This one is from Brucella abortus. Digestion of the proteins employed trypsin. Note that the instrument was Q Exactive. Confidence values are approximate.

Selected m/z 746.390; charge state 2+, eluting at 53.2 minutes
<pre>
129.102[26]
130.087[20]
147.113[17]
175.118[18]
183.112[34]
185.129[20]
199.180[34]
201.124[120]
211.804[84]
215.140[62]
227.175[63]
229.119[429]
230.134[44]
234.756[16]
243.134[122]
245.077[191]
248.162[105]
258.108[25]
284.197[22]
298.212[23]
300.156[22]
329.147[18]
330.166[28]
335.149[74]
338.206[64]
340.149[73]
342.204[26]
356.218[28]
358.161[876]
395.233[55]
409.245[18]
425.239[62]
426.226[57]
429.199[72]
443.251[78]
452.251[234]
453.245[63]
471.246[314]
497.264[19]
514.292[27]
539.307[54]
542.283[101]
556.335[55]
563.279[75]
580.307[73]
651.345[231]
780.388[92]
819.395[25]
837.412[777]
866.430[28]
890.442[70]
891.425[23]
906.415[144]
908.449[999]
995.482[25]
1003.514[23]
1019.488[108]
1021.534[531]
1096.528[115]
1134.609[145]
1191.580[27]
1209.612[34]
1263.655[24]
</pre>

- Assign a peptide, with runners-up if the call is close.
  LDELLAGEAQGFTK, 99%

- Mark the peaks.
  129.102 y1-H2O
130.087 y1-NH3
147.113 y1
185.129 LA internal
199.180 LL-CO internal
201.124 a2
215.140 EL-CO internal
227.175 LL internal
229.119 b2
243.134 EL internal
245.077 DE internal
248.162 y2
258.108 AGE internal
298.212 LLA internal
329.147 EAQ internal
330.166 a3
338.206 ELL-H2O internal
340.149 b3-H2O
356.218 ELL internal
358.161 b3
395.233 y3
443.251 a4
452.251 y4
471.246 b4
563.279 y5-NH3
580.307 y5
651.345 y6
780.388 y7
819.395 y8-H2O
837.412 y8
890.442 y9-H2O
891.425 y9-NH3
908.449 y9
1003.514 y10-H2O
1021.534 y10
1134.609 y11
1263.655 y12

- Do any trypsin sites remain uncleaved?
  No site was missed.

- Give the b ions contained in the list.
  b2, b3 and b4.